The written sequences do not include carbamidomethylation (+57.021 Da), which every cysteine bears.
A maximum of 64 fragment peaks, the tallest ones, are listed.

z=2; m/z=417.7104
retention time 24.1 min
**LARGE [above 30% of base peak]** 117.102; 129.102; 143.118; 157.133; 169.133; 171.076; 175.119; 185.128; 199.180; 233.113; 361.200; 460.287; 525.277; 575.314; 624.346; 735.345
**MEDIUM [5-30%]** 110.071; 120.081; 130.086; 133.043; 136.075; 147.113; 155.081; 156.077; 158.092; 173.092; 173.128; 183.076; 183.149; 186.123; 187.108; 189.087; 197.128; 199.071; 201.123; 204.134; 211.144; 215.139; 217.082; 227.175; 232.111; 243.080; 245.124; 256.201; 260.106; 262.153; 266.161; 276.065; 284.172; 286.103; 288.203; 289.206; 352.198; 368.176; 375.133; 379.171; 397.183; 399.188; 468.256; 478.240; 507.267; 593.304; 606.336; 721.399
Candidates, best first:
1) VCDVVSR, 95%
Modified residues: only the fixed ones; Chemical formula: C33H59N11O12S; Calculated mass: 833.4065 Da; Mass error: -0.3 ppm; Matched intensity: 26%; Backbone bonds with an ion: 5 of 6; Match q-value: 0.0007; From protein: Guanine nucleotide-binding protein G(o) subunit alpha (GNAO1, P08239); Cleavage: one end was not made by the enzyme; Order taken from the database: none
Marked peaks: C(cam) immonium 133.043, y1-NH3+ 158.092, y1+ 175.119, a2+ 232.111, y2-NH3+ 245.124, b2+ 260.106, y2+ 262.153, y6++ 368.176, b3+ 375.133, y4+ 460.287, y5+ 575.314, y6+ 735.345

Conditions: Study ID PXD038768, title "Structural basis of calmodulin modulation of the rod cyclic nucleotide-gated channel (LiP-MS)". The sample was sourced from Bos taurus. Sample conditions: material: rod outer segment membranes. Proteolytic enzyme: trypsin. Fragmentation by HCD; spectra measured on Orbitrap Exploris 480.